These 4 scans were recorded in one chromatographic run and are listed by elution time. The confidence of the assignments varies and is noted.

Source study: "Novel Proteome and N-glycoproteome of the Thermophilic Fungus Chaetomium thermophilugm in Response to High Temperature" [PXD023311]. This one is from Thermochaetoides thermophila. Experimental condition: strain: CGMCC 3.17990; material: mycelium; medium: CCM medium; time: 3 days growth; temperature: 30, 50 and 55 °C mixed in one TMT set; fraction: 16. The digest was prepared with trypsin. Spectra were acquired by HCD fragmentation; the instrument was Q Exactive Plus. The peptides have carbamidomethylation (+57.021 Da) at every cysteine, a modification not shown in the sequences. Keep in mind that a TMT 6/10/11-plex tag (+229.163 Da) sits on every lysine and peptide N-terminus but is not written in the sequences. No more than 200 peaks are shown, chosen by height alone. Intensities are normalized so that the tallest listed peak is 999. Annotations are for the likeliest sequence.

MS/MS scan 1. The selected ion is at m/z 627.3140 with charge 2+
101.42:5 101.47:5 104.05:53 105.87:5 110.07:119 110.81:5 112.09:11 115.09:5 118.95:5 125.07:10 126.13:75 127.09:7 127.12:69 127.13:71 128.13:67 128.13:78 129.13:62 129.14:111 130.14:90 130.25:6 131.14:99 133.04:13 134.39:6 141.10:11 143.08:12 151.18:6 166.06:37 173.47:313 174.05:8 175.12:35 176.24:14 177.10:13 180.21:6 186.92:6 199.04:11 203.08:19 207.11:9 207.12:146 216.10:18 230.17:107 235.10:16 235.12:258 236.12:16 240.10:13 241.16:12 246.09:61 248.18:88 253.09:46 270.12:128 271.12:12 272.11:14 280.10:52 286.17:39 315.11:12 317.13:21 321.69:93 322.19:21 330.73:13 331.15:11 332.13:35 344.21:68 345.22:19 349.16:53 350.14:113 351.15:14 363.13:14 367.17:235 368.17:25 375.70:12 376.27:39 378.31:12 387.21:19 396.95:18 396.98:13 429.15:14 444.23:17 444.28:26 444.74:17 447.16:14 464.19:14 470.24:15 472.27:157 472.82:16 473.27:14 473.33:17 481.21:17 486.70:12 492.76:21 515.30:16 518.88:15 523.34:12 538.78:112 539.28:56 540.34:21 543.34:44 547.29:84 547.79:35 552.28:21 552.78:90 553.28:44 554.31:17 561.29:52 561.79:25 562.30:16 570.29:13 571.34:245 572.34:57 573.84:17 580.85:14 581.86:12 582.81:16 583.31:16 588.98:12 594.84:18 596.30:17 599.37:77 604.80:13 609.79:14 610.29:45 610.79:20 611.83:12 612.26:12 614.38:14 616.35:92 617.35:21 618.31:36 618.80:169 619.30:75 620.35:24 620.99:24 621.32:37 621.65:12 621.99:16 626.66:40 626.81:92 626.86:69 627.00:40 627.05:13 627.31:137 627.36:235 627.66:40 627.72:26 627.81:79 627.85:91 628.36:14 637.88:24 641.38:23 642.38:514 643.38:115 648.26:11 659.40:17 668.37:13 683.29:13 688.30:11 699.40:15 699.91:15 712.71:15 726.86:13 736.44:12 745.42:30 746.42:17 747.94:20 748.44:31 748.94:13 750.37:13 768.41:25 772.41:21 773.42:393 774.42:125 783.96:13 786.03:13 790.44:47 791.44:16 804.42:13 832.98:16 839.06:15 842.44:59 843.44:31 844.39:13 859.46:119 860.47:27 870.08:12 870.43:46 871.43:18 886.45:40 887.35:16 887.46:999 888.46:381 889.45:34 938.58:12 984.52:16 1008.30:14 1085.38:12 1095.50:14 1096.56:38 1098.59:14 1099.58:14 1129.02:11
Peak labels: y2 +HN 270.12; y3 +P 367.17; y4 +N 481.21; y5 +M 612.26; y6 +A 683.29; b1 +N 344.21; b2 +Q 472.27; b3 +V 571.34; b4 +A 642.38; b5 +M 773.42; b6 +N 887.46; b8++ +PH 561.29; y2-NH3 253.09; y3-H2O 349.16; y3-NH3 350.14; y4-NH3 464.19; b3-NH3 554.31; b6-NH3 870.43; b8-H2O++ 552.28; b8-NH3++ 552.78; a2 444.28; a3 543.34; a4 614.38; a5 745.42; a6 859.46; p-H2O++ 618.31; p-NH3++ 618.80; p++ 627.31; internal-AM 203.08; internal-PH-CO 207.12; internal-PH 235.12; internal-MN 246.09; internal-AMN 317.13; imm. M 104.05; imm. H 110.07; intact tag 230.17; reporter ion 126.13; reporter ion 127.12; reporter ion 127.13; reporter ion 128.13; reporter ion 128.13; reporter ion 129.13; reporter ion 129.14; reporter ion 130.14; reporter ion 131.14; internal-PH 13C 236.12; b1 13C 345.22; y3-NH3 13C 351.15; y3 13C 368.17; b8-NH3++ 13C 553.28; b8++ 13C 561.79; b3 13C 572.34; p-NH3++ 13C 619.30; b4 13C 643.38; a5 13C 746.42; b5 13C 774.42; a6 13C 860.47; b6-NH3 13C 871.43; b6 13C 888.46
ID: NQVAMNPHN
P(correct): 99%
Modifications: only the fixed ones
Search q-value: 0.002

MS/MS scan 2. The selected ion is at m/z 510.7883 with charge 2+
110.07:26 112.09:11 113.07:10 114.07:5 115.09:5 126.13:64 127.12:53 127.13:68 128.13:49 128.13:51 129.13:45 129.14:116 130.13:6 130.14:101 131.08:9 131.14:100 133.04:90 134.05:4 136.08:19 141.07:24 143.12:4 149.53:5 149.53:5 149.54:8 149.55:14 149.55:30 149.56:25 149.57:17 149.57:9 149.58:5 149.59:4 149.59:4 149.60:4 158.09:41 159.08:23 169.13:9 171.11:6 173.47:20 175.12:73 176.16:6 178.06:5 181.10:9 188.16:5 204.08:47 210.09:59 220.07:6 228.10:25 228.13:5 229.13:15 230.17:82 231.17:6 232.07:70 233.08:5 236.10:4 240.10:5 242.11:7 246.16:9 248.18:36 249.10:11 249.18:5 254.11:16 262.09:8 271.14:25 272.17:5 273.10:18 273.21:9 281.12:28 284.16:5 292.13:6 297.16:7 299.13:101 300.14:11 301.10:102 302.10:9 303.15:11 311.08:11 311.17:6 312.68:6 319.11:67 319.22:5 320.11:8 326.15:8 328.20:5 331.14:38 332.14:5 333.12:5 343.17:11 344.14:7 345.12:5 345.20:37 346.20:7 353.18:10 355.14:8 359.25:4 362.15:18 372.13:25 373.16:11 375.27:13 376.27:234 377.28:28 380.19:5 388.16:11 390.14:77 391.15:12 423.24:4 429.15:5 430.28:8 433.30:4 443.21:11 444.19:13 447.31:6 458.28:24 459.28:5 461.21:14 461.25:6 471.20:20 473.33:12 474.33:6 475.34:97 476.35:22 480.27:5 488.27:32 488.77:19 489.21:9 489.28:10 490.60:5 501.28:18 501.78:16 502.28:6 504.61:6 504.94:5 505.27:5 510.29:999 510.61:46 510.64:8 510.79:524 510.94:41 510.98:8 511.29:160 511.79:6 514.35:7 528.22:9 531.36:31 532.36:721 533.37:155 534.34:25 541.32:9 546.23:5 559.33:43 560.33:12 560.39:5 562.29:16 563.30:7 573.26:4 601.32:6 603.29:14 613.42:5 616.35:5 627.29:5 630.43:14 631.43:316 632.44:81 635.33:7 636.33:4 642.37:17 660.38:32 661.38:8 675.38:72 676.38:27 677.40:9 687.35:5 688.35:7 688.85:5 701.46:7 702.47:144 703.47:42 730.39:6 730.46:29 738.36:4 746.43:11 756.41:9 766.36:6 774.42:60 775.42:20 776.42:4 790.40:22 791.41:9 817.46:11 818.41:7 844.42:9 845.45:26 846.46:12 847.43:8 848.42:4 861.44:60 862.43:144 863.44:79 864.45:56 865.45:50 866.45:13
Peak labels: y1 +R 175.12; y2 +A 246.16; y4 +TN 461.25; y5 +T 562.29; y6 +L 675.38; b1 +D 345.20; b2 +L 458.28; b3 +T 559.33; b4 +T 660.38; b5 +N 774.42; b6 +A 845.45; y1-NH3 158.09; y2-NH3 229.13; y3-NH3 343.17; b3-H2O 541.32; b4-H2O 642.37; b5-H2O 756.41; a2 430.28; a5 746.43; a6 817.46; p-H2O++ 501.28; p++ 510.29; imm. R-NH3 112.09; intact tag 230.17; reporter ion 126.13; reporter ion 127.12; reporter ion 127.13; reporter ion 128.13; reporter ion 128.13; reporter ion 129.13; reporter ion 129.14; reporter ion 130.13; reporter ion 130.14; reporter ion 131.14; intact tag 13C 231.17; b1 13C 346.20; b2 13C 459.28; p-H2O++ 13C 501.78; p-H2O++ 13C2 502.28; p++ 13C 510.79; p++ 13C2 511.29; p++ 13C3 511.79; b3 13C 560.33; y5 13C 563.30; b4 13C 661.38; y6 13C 676.38; b5 13C 775.42; b6 13C 846.46
ID: DLTTNAR with an M+1 precursor
P(correct): 75%

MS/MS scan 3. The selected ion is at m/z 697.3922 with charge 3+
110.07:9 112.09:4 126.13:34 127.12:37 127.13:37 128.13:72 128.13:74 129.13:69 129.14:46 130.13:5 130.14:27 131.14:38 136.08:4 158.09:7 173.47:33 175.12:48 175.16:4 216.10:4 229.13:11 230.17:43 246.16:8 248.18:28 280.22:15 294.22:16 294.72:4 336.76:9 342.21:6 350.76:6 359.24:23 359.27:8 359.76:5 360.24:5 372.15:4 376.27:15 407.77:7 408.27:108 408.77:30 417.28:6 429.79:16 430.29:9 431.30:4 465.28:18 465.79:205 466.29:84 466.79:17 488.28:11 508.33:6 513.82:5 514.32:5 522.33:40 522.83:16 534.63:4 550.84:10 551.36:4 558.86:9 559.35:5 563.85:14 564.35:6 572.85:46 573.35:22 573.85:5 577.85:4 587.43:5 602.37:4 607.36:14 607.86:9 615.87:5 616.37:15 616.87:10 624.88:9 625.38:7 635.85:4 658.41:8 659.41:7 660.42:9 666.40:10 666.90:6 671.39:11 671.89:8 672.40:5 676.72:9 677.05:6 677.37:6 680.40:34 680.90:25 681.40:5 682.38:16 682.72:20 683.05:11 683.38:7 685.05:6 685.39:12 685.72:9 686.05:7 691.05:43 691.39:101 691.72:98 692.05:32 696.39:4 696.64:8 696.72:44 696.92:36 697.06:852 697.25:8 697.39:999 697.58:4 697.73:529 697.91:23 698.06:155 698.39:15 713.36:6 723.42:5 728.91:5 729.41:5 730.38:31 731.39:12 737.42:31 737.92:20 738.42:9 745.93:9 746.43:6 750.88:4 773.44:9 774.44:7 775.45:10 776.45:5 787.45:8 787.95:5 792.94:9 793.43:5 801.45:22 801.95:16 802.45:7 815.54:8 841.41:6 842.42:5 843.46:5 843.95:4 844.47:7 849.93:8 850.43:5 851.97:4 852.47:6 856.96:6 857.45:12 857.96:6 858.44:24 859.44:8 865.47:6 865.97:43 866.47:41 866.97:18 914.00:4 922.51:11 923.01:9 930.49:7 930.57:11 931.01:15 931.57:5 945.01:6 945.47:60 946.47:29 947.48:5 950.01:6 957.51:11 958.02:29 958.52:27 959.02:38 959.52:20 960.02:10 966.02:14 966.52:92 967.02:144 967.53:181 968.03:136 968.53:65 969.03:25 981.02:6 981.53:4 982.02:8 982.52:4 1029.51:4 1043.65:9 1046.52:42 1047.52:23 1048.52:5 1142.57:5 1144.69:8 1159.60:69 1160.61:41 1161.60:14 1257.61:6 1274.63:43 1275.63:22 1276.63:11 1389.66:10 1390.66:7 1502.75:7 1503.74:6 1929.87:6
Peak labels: y1 +R 175.12; y2 +A 246.16; y3 +L 359.24; y4 +E 488.28; y6 +NQ 730.38; y7 +Q 858.44; y8 +S 945.47; y9 +T 1046.52; y10 +L 1159.60; y11 +D 1274.63; y12 +D 1389.66; y13 +L 1502.75; b1 +K 587.43; b1++ 294.22; b2++ +L 350.76; b3 +D 815.54; b3++ 408.27; b4 +D 930.57; b4++ 465.79; b5 +L 1043.65; b5++ 522.33; b6 +T 1144.69; b6++ 572.85; b7++ +S 616.37; b8++ +Q 680.40; b9++ +N 737.42; b10++ +Q 801.45; b11++ +E 865.97; b12++ +L 922.51; y1-NH3 158.09; y2-NH3 229.13; y3-NH3 342.21; y6-NH3 713.36; y7-NH3 841.41; y10-NH3 1142.57; y11-NH3 1257.61; b6-H2O++ 563.85; b7-H2O++ 607.36; b8-H2O++ 671.39; b9-NH3++ 728.91; b10-NH3++ 792.94; b11-H2O++ 856.96; b11-NH3++ 857.45; b12-NH3++ 914.00; p-H2O+++ 691.05; p-NH3+++ 691.39; p+++ 697.06; internal-SQ 216.10; internal-NQE 372.15; imm. R-NH3 112.09; intact tag 230.17; reporter ion 126.13; reporter ion 127.12; reporter ion 127.13; reporter ion 128.13; reporter ion 128.13; reporter ion 129.13; reporter ion 129.14; reporter ion 130.13; reporter ion 130.14; reporter ion 131.14; b1++ 13C 294.72; y3 13C 360.24; b3++ 13C 408.77; b4++ 13C 466.29; b4++ 13C2 466.79; b5++ 13C 522.83; b6-H2O++ 13C 564.35; b6++ 13C 573.35; b6++ 13C2 573.85; b7-H2O++ 13C 607.86; b7++ 13C 616.87; b8-H2O++ 13C 671.89; b8-H2O++ 13C2 672.40; b8++ 13C 680.90; b8++ 13C2 681.40; p-NH3+++ 13C 691.72; p-NH3+++ 13C2 692.05; p+++ 13C 697.39; p+++ 13C2 697.73; p+++ 13C3 698.06; b9-NH3++ 13C 729.41; y6 13C 731.39; b9++ 13C 737.92; b9++ 13C2 738.42; b10-NH3++ 13C 793.43; b10++ 13C 801.95; b10++ 13C2 802.45; y7-NH3 13C 842.42; b11-NH3++ 13C 857.96; y7 13C 859.44; b11++ 13C 866.47; b11++ 13C2 866.97; b12++ 13C 923.01; b4 13C 931.57; y8 13C 946.47; y8 13C2 947.48; y9 13C 1047.52; y9 13C2 1048.52; y10 13C 1160.61; y10 13C2 1161.60; y11 13C 1275.63; y11 13C2 1276.63; y12 13C 1390.66; y13 13C 1503.74
ID: KLDDLTSQNQELAR with an M+1 precursor
P(correct): 99%
Modifications: only the fixed ones
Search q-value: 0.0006

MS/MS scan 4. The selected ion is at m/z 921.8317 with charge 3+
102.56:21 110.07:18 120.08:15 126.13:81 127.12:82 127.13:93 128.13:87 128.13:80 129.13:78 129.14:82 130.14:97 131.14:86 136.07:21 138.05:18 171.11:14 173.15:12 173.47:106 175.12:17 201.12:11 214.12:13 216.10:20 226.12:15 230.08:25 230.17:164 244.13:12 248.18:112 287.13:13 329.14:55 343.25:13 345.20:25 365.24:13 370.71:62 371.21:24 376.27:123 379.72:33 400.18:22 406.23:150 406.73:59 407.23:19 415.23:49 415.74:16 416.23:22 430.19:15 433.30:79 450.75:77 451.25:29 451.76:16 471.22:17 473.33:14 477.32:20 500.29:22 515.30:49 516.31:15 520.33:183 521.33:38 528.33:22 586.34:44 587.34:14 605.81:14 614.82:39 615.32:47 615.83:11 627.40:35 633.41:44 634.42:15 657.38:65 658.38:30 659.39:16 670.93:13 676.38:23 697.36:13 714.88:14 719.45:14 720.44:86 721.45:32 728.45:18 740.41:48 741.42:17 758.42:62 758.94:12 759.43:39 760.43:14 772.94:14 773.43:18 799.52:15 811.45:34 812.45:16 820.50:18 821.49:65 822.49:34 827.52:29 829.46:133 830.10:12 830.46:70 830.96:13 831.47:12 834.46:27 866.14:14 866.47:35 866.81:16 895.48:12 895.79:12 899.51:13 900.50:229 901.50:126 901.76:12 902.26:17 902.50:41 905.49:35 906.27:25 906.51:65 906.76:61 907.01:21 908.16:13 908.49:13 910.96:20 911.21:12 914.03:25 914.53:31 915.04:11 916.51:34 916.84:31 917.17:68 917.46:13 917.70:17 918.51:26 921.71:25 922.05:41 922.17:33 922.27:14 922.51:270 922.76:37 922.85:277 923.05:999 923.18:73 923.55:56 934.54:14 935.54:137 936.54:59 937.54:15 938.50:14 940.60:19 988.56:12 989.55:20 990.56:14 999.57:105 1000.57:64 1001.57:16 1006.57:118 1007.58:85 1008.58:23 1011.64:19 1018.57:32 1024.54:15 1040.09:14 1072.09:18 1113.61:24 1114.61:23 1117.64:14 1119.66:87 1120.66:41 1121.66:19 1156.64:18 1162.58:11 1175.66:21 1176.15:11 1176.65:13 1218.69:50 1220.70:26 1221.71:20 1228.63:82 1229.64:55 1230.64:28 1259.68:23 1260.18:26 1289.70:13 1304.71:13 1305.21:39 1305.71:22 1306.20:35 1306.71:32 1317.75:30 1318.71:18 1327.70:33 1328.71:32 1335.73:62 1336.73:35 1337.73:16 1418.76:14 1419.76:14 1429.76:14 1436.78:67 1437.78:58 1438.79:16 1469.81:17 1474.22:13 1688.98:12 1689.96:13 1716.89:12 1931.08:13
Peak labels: y1 +K 376.27; y2 +G 433.30; y3 +S 520.33; y4 +I 633.41; y5 +S 720.44; y6 +T 821.49; y7 +N 935.54; y8 +A 1006.57; y9 +L 1119.66; y10 +T 1220.70; y11 +N[Deamidated] 1335.73; y12 +T 1436.78; b3 +VAD 515.30; b4 +A 586.34; b5 +A 657.38; b6 +T 758.42; b7 +A 829.46; b8 +A 900.50; b9 +V 999.57; b10 +N 1113.61; b11 +D 1228.63; b12 +V 1327.70; y7-NH3 918.51; y8-H2O 988.56; y8-NH3 989.55; y11-NH3 1318.71; y12-H2O 1418.76; y12-NH3 1419.76; b6-H2O 740.41; b7-H2O 811.45; internal-AV 171.11; internal-VT 201.12; internal-VN 214.12; internal-NT 216.10; internal-AAT-H2O 226.12; internal-ND 230.08; internal-AAT 244.13; internal-ANT 287.13; internal-VND 329.14; internal-AVND 400.18; internal-NDVT 430.19; intact tag 230.17; reporter ion 126.13; reporter ion 127.12; reporter ion 127.13; reporter ion 128.13; reporter ion 128.13; reporter ion 129.13; reporter ion 129.14; reporter ion 130.14; reporter ion 131.14; b3 13C 516.31; y3 13C 521.33; b4 13C 587.34; y4 13C 634.42; b5 13C 658.38; y5 13C 721.45; b6-H2O 13C 741.42; b6 13C 759.43; b6 13C2 760.43; b7-H2O 13C 812.45; y6 13C 822.49; b7 13C 830.46; b7 13C2 831.47; b8 13C 901.50; b8 13C2 902.50; y7 13C 936.54; y7 13C2 937.54; y8-NH3 13C 990.56; b9 13C 1000.57; b9 13C2 1001.57; y8 13C 1007.58; y8 13C2 1008.58; b10 13C 1114.61; y9 13C 1120.66; y9 13C2 1121.66; y10 13C 1221.71; b11 13C 1229.64; b11 13C2 1230.64; b12 13C 1328.71; y11 13C 1336.73; y11 13C2 1337.73; y12 13C 1437.78; y12 13C2 1438.79
ID: VADAATAAVNDVTN[Deamidated]TLANTSISGK
P(correct): 85%
Modifications: deamidation on N14